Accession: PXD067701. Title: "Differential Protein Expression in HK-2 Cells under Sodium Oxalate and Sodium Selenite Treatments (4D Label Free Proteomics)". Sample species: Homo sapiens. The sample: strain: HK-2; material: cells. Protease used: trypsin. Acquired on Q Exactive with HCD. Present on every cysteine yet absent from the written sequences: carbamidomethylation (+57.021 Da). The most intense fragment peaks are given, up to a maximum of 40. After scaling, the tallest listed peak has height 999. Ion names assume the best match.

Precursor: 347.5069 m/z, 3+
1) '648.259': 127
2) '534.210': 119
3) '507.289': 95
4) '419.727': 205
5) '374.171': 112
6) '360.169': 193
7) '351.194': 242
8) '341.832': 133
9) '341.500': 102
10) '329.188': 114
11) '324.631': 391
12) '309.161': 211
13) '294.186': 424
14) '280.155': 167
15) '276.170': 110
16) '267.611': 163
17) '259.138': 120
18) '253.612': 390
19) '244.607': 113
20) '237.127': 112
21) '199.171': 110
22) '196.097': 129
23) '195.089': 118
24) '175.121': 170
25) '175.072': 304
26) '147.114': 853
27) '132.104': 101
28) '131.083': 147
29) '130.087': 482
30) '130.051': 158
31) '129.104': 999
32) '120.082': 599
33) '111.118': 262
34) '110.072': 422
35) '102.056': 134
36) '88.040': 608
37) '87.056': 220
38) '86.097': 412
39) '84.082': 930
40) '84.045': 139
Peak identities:
y1	147.114
y2	294.186
y4	507.289
y6²⁺	351.194
y7²⁺	419.727
y8³⁺	309.161
b5	534.210
b5²⁺	267.611
b6	648.259
b6²⁺	324.631
b7²⁺	374.171
y1-H2O	129.104
y1-NH3	130.087
a1	88.040
a2	175.072
p-H2O³⁺	341.500
p-NH3³⁺	341.832
internal HG	195.089
immonium K-NH3	84.082
immonium N	87.056
immonium H	110.072
immonium F	120.082
Proposed peptide: DSHGHNVFK, probability 99%
Calculated mass: 1039.4835 Da; Mass error: +14.7 ppm; Share of listed intensity explained: 72%; Observed mass: 1039.499 Da